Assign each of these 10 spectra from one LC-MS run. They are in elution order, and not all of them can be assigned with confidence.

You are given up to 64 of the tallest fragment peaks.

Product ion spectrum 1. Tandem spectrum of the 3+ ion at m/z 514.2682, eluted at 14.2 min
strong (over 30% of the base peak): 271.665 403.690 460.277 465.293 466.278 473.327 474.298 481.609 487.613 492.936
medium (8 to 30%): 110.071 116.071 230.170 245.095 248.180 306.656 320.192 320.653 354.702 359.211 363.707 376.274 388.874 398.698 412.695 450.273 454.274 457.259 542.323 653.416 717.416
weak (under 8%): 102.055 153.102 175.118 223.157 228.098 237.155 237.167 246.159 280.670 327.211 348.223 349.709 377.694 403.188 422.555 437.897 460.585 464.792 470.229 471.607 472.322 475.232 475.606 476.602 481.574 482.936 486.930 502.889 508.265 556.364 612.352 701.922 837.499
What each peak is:
| m/z | ion |
|---|---|
| 230.170 | whole tag |
| 237.155 | b2++ |
| 237.167 | y2++ |
| 271.665 | b3-H3PO4++ |
| 320.192 | b4-H3PO4++ |
| 320.653 | b3++ |
| 327.211 | y4-CH4SO++ |
| 359.211 | y4++ |
| 363.707 | b5-H3PO4++ |
| 376.274 | y1 |
| 403.690 | b5-H2O++ |
| 412.695 | b5++ |
| 473.327 | y2 |
| 481.609 | precursor-H3PO4+++ |
| 492.936 | precursor-CH4SO+++ |
| 508.265 | precursor-H2O+++ |
| 542.323 | b3-H3PO4 |
| 556.364 | y3-CH4SO |
| 653.416 | y4-CH4SO |
| 717.416 | y4 |
| 837.499 | y6-CH4SO |
Plausible peptides:
#1 (tmt)-RSS(ph)PSPM(ox)PK(tmt) (0.95)
#2 (tmt)-RS(ph)SPSPM(ox)PK(tmt) (0.05)
The peaks do not settle the modification site.
Calculated mass: 1539.7886 Da
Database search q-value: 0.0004
From protein: Serine/arginine repetitive matrix protein 1 (srrm1, E7F1X7)

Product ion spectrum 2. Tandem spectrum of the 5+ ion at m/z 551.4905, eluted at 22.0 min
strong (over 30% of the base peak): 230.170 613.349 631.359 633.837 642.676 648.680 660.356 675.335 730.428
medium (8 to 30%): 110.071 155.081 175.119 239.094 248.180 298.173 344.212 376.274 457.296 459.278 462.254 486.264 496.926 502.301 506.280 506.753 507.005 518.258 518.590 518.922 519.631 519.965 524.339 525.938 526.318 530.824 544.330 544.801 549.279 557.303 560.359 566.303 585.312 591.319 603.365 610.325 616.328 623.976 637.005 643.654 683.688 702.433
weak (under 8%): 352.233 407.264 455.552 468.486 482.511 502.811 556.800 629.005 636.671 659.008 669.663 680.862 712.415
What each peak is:
| m/z | ion |
|---|---|
| 110.071 | H immonium |
| 175.119 | y1 |
| 230.170 | whole tag |
| 344.212 | b2 |
| 457.296 | b3 |
| 506.280 | y4 |
| 526.318 | b4-H2O |
| 544.330 | b4 |
| 566.303 | internal-PGPTGR |
| 603.365 | a5 |
| 613.349 | b5-H2O |
| 623.976 | y17+++ |
| 631.359 | b5 |
| 660.356 | y6 |
| 675.335 | y19+++ |
| 680.862 | y13-H3PO4++ |
| 702.433 | a6 |
| 712.415 | b6-H2O |
| 730.428 | b6 |
Plausible peptides:
#1 (tmt)-GGLSSVPGPTGRPPPPSRS(ph)PGPPHR (0.80)
#2 (tmt)-GGLSSVPGPTGRPPPPS(ph)RSPGPPHR (0.10)
The peaks do not settle the modification site.
From protein: WASP actin nucleation promoting factor b (wasb, Q7T318)

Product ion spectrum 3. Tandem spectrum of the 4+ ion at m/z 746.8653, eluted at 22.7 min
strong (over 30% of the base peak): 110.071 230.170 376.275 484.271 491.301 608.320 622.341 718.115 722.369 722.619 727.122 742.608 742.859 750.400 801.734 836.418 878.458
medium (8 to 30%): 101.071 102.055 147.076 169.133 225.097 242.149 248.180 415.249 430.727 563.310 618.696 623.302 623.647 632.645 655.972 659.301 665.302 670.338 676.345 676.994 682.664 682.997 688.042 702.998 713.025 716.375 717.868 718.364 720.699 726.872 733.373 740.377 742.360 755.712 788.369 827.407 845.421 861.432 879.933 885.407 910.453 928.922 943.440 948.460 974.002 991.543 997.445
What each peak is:
| m/z | ion |
|---|---|
| 101.071 | Q immonium |
| 110.071 | H immonium |
| 225.097 | internal-SH |
| 230.170 | whole tag |
| 242.149 | internal-LQ |
| 376.275 | y1 |
| 415.249 | b2 |
| 430.727 | y5-H2O++ |
| 484.271 | b3-H3PO4 |
| 491.301 | y2 |
| 563.310 | y10+++ |
| 608.320 | y8++ |
| 622.341 | y3 |
| 665.302 | b15+++ |
| 702.998 | b16+++ |
| 722.369 | precursor-H3PO4++++ |
| 722.619 | precursor-H3PO4++++ isotope |
| 733.373 | y4-NH3 |
| 740.377 | y16+++ |
| 742.360 | precursor-H2O++++ |
| 742.608 | precursor-NH3++++ |
| 742.859 | precursor-NH3++++ isotope |
| 750.400 | y4 |
| 788.369 | b18+++ |
| 801.734 | y18+++ |
| 836.418 | b13-H3PO4++ |
| 861.432 | y5-NH3 |
| 878.458 | y5 |
| 879.933 | b14-H3PO4++ |
| 885.407 | b13++ |
| 928.922 | b14++ |
| 948.460 | b15-H3PO4++ |
| 974.002 | y13++ |
| 991.543 | y6 |
| 997.445 | b15++ |
Plausible peptides:
#1 (tmt)-GQS(ph)PSGSQGSDK(tmt)DSHLQQMDK(tmt) (0.95)
Calculated mass: 2983.4315 Da
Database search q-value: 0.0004
From protein: Epidermal growth factor receptor kinase substrate 8-like protein 2 isoform X1 (eps8l2, A0AC58IWP4)

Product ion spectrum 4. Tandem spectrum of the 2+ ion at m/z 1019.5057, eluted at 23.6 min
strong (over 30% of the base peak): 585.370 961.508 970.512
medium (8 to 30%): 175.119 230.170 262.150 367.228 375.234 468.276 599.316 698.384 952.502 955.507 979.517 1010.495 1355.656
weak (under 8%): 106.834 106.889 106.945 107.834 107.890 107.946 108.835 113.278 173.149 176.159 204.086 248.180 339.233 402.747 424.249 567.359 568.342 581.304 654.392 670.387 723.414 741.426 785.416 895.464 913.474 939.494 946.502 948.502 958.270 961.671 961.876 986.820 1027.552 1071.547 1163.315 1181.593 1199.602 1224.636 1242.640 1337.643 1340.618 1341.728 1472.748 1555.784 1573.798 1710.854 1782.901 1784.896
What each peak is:
| m/z | ion |
|---|---|
| 175.119 | y1 |
| 230.170 | whole tag |
| 262.150 | y2 |
| 339.233 | a1 |
| 367.228 | b1 |
| 375.234 | y3 |
| 468.276 | b2 |
| 567.359 | y5-H2O |
| 568.342 | y5-NH3 |
| 581.304 | b3-H2O |
| 585.370 | y5 |
| 599.316 | b3 |
| 654.392 | y6-H3PO4 |
| 670.387 | a4 |
| 698.384 | b4 |
| 741.426 | y7-H3PO4 |
| 785.416 | b5 |
| 895.464 | b6-H2O |
| 913.474 | b6 |
| 1010.495 | precursor-H2O++ |
| 1027.552 | y10-H3PO4 |
| 1071.547 | b8 |
| 1181.593 | b9-H2O |
| 1199.602 | b9 |
| 1242.640 | y12-H3PO4 |
| 1340.618 | y12 |
| 1355.656 | b11-H3PO4 |
| 1472.748 | y14-H3PO4 |
| 1573.798 | y15-H3PO4 |
Plausible peptides:
#1 (tmt)-HTMVSQGTQSS(ph)PILSR (0.98)
Calculated mass: 2036.9917 Da
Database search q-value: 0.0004
From protein: Tensin-1 isoform X1 (tns1b, A0A8M9PT37)

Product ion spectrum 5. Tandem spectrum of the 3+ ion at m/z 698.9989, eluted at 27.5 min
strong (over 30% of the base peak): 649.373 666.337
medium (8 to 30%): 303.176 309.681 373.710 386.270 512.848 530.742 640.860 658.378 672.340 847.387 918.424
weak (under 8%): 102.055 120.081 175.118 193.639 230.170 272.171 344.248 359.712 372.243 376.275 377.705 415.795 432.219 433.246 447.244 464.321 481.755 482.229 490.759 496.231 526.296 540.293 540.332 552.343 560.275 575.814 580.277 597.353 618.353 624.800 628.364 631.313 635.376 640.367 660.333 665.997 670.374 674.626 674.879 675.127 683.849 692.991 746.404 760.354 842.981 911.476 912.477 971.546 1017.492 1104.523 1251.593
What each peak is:
| m/z | ion |
|---|---|
| 102.055 | E immonium |
| 120.081 | F immonium |
| 175.118 | y1 |
| 193.639 | b1++ |
| 230.170 | whole tag |
| 303.176 | y2 |
| 309.681 | b3-H3PO4++ |
| 373.710 | b4-H3PO4++ |
| 386.270 | b1 |
| 432.219 | y3 |
| 447.244 | b5-H3PO4++ |
| 490.759 | b6-H3PO4++ |
| 496.231 | b5++ |
| 530.742 | b6-H2O++ |
| 540.293 | b7-H3PO4++ |
| 560.275 | y4 |
| 575.814 | b8-H3PO4++ |
| 580.277 | b7-H2O++ |
| 618.353 | b3-H3PO4 |
| 624.800 | b8++ |
| 631.313 | y5 |
| 666.337 | precursor-H3PO4+++ |
| 683.849 | b10-H3PO4++ |
| 692.991 | precursor-H2O+++ |
| 760.354 | y6 |
| 847.387 | y7 |
| 918.424 | y8 |
| 1017.492 | y9 |
| 1104.523 | y10 |
| 1251.593 | y11 |
Plausible peptides:
#1 (tmt)-RYS(ph)QFSVASEAQEQR (0.99)
Calculated mass: 2093.9734 Da
From protein: ADP-ribosylation factor guanine nucleotide-exchange factor 1 (brefeldin A-inhibited) (arfgef1, A0A2R8Q904)

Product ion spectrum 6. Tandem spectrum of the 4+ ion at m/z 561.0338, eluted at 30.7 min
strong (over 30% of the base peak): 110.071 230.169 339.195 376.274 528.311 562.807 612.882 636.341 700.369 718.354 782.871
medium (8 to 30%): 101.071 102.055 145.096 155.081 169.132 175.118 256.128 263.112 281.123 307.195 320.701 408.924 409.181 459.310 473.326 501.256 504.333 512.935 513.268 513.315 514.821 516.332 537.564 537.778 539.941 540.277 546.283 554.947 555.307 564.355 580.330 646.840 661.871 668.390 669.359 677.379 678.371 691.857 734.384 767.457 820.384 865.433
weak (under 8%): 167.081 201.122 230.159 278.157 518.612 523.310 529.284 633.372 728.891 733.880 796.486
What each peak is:
| m/z | ion |
|---|---|
| 102.055 | E immonium |
| 230.169 | whole tag |
| 307.195 | y4-CH4SO++ |
| 339.195 | y4++ |
| 376.274 | y1 |
| 459.310 | y2-CH4SO |
| 516.332 | y3-CH4SO |
| 523.310 | y2 |
| 537.778 | b7-H2O++ |
| 580.330 | y3 |
| 669.359 | b10-H3PO4++ |
| 677.379 | y4 |
| 718.354 | b10++ |
| 733.880 | b11-H3PO4++ |
| 734.384 | b11-H3PO4++ isotope |
| 782.871 | b11++ |
| 796.486 | b5-H3PO4 |
Plausible peptides:
#1 (tmt)-LEVRS(ph)PTEVDEPGM(ox)K(tmt) (0.85)
#2 (tmt)-LEVRSPT(ph)EVDEPGM(ox)K(tmt) (0.05)
The peaks do not settle the modification site.
Calculated mass: 2240.1165 Da
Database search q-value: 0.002
From protein: [histone H3]-lysine(36) N-trimethyltransferase (setd2, F1QJI9)

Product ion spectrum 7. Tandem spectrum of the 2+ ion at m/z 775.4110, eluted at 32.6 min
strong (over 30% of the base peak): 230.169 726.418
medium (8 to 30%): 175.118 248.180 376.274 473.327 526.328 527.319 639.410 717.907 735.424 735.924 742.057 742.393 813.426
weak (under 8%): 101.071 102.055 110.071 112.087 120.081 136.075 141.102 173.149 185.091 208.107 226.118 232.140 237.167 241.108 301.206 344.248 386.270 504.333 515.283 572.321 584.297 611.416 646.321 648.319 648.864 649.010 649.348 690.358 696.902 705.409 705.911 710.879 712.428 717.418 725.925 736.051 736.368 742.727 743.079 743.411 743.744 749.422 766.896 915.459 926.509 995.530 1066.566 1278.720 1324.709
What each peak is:
| m/z | ion |
|---|---|
| 102.055 | E immonium |
| 112.087 | R-NH3 immonium |
| 175.118 | y1 |
| 230.169 | whole tag |
| 386.270 | b1 |
| 526.328 | b3-H3PO4 |
| 639.410 | b4-H3PO4 |
| 726.418 | precursor-H3PO4++ |
| 766.896 | precursor-NH3++ |
| 813.426 | y7 |
| 926.509 | y8 |
| 995.530 | y9-H3PO4 |
| 1066.566 | y10-H3PO4 |
Plausible peptides:
#1 (tmt)-RAS(ph)LPPMALER (0.99)
Calculated mass: 1548.8050 Da
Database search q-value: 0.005
From protein: Insulin receptor substrate 1-B isoform X1 (si:ch73-335l21.1, A0A8M9QHL3)

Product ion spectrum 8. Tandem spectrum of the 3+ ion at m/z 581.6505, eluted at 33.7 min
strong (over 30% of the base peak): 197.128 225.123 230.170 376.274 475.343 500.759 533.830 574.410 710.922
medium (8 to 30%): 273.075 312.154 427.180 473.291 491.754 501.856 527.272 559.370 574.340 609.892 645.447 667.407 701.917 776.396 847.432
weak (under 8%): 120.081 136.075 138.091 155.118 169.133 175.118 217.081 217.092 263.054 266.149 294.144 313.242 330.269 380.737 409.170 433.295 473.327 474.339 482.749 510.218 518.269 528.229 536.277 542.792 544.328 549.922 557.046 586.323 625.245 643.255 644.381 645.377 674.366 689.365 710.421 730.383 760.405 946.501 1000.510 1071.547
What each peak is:
| m/z | ion |
|---|---|
| 217.081 | internal-DT |
| 225.123 | b2-H3PO4 |
| 230.170 | whole tag |
| 312.154 | b3-H3PO4 |
| 376.274 | y1 |
| 427.180 | b4-H3PO4 |
| 473.291 | internal-DK(tmt) |
| 475.343 | y2 |
| 500.759 | b7-H3PO4++ |
| 501.856 | y5++ |
| 528.229 | b5-H3PO4 |
| 536.277 | b8-H3PO4++ |
| 544.328 | internal-DK(tmt)A |
| 559.370 | y6++ |
| 574.340 | internal-TDK(tmt) |
| 574.410 | y3 |
| 609.892 | y7++ |
| 643.255 | b6-H3PO4 |
| 645.377 | internal-TDK(tmt)A |
| 645.447 | y4 |
| 667.407 | y8++ |
| 689.365 | internal-DTDK(tmt) |
| 701.917 | y9-H2O++ |
| 710.922 | y9++ |
| 1000.510 | b7-H3PO4 |
| 1071.547 | b8-H3PO4 |
Plausible peptides:
#1 (ac)-S(ph)LSDTDK(tmt)AVVK(tmt) (0.95)
#2 (ac)-SLS(ph)DTDK(tmt)AVVK(tmt) (0.05)
The peaks do not settle the modification site.
Calculated mass: 1741.9269 Da
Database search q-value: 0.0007
From protein: Hemoglobin subunit alpha (hbaa1, Q90487)

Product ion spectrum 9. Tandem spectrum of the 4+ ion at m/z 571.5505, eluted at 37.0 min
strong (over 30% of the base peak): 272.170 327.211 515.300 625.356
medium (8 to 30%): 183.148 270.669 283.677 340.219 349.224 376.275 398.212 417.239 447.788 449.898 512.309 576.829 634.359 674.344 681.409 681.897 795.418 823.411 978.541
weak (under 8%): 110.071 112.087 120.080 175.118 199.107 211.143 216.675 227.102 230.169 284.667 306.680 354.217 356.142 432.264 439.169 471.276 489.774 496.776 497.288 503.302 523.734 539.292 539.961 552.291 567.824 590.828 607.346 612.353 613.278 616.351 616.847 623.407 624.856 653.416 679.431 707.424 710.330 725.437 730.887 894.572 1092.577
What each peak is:
| m/z | ion |
|---|---|
| 112.087 | R-NH3 immonium |
| 175.118 | y1 |
| 183.148 | internal-PI-CO |
| 199.107 | internal-PE-CO |
| 211.143 | internal-PI |
| 227.102 | internal-PE |
| 230.169 | whole tag |
| 272.170 | y2 |
| 356.142 | internal-PEE |
| 432.264 | b2 |
| 439.169 | y3 |
| 447.788 | y6-H3PO4++ |
| 449.898 | y9+++ |
| 496.776 | y6++ |
| 512.309 | y7-H3PO4++ |
| 515.300 | b3-H3PO4 |
| 552.291 | y7-H2O++ |
| 576.829 | y8-H3PO4++ |
| 612.353 | b4-H3PO4 |
| 613.278 | b3 |
| 625.356 | y9-H3PO4++ |
| 674.344 | y9++ |
| 681.897 | y10-H3PO4++ |
| 710.330 | b4 |
| 725.437 | b5-H3PO4 |
| 730.887 | y10++ |
| 795.418 | a5 |
| 823.411 | b5 |
| 894.572 | y6-H3PO4 |
Plausible peptides:
#1 (tmt)-TTT(ph)PIIPEEPVK(tmt)S(ph)PR (0.95)
Calculated mass: 2282.1730 Da
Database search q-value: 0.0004
From protein: Zinc finger protein 638 isoform X1 (znf638, A0AC58G3M4)

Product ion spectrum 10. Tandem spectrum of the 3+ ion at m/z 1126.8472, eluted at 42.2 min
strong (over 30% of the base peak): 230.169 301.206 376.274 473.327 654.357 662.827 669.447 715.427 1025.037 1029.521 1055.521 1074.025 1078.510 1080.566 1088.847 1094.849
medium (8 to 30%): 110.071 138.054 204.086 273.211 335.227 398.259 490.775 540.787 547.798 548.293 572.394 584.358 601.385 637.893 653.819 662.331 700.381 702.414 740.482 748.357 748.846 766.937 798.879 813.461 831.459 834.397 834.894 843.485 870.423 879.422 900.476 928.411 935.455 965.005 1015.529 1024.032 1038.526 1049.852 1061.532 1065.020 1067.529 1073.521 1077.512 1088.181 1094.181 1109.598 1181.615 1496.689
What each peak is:
| m/z | ion |
|---|---|
| 110.071 | H immonium |
| 230.169 | whole tag |
| 376.274 | y1 |
| 473.327 | y2 |
| 490.775 | y6++ |
| 547.798 | y7++ |
| 584.358 | y3-NH3 |
| 601.385 | y3 |
| 653.819 | y10-NH3++ |
| 662.331 | y10++ |
| 715.427 | y4 |
| 748.357 | y12++ |
| 798.879 | y13++ |
| 834.397 | y14++ |
| 834.894 | y14++ isotope |
| 843.485 | y5 |
| 1055.521 | y18-H3PO4++ |
| 1073.521 | b8-H3PO4 |
| 1094.181 | precursor-H3PO4+++ |
Plausible peptides:
#1 (ac)-TS(ph)AESK(tmt)SELFT(ph)VATGDGGDNHQNQPK(tmt) (0.15)
#2 (ac)-T(ph)SAESK(tmt)SELFT(ph)VATGDGGDNHQNQPK(tmt) (0.10)
#3 (ac)-TS(ph)AES(ph)K(tmt)SELFTVATGDGGDNHQNQPK(tmt) (0.10)
#4 (ac)-T(ph)S(ph)AESK(tmt)SELFTVATGDGGDNHQNQPK(tmt) (0.10)
The peaks do not settle the modification site.

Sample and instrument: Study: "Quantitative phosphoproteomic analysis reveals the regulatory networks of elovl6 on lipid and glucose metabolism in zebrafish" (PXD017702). Taxonomy: Danio rerio. Sample conditions: material: liver; extract: IMAC phosphopeptide enrichment; tmt mix: wild type and elovl6 knockout livers. For digestion, trypsin was used. Tandem mass spectra were obtained on Q Exactive Plus by means of HCD fragmentation.